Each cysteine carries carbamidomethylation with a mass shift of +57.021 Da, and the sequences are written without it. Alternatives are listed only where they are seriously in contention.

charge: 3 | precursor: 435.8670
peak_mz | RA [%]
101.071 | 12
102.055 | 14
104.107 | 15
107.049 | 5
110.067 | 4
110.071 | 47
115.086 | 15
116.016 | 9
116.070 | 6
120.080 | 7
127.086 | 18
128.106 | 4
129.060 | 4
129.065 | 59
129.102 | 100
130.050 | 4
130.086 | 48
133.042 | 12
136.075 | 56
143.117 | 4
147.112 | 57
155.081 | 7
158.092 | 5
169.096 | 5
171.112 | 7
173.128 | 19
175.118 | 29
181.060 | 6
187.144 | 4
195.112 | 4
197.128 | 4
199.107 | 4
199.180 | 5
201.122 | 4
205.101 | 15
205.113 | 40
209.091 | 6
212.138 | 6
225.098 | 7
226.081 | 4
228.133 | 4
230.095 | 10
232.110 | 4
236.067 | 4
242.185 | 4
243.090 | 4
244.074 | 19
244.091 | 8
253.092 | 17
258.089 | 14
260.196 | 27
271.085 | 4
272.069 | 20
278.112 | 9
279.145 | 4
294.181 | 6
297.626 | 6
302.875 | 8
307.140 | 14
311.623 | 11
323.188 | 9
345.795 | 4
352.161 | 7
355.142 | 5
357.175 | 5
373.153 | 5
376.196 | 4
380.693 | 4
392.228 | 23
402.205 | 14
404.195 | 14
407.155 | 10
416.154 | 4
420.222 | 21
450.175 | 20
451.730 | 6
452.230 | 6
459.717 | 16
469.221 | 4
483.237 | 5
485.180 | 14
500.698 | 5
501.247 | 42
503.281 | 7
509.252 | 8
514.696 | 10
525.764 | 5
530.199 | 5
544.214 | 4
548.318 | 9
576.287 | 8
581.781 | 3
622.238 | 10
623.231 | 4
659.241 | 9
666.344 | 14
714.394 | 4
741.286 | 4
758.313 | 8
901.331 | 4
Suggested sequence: QCVDHYNEIK
Assignment confidence: 0.99
Elemental formula: C55H84N16O19S; Calculated monoisotopic mass: 1304.5819 Da; Share of listed intensity explained: 45%; Protein: NADH dehydrogenase [ubiquinone] 1 alpha subcomplex subunit 10, mitochondrial (Ndufa10, Q99LC3); Location: 182-191; Observed mass: 1304.579 Da; Order not fixed by the main ion series: Q1-C2, N7-E8
Labelled peaks:
101.071 → a1
102.055 → E immonium
110.071 → H immonium
129.102 → y1-H2O
130.086 → y1-NH3
133.042 → C(cam) immonium
136.075 → Y immonium
147.112 → y1
242.185 → y2-H2O
260.196 → y2
271.085 → b2-H2O
272.069 → b2-NH3
311.623 → b5-H2O²⁺
352.161 → internal VDH
357.175 → internal NEI
402.205 → y6²⁺
407.155 → internal YNE
416.154 → internal DHY
450.175 → b7-H2O²⁺
459.717 → y7²⁺
485.180 → b4-H2O
503.281 → y4
509.252 → y8²⁺
514.696 → b8-H2O²⁺
530.199 → internal DHYN
544.214 → internal HYNE
622.238 → b5-H2O
666.344 → y5

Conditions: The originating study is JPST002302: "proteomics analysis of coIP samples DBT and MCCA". Sample origin: Mus musculus. Proteolysis: trypsin. Acquisition details: instrument Q Exactive, fragmentation HCD.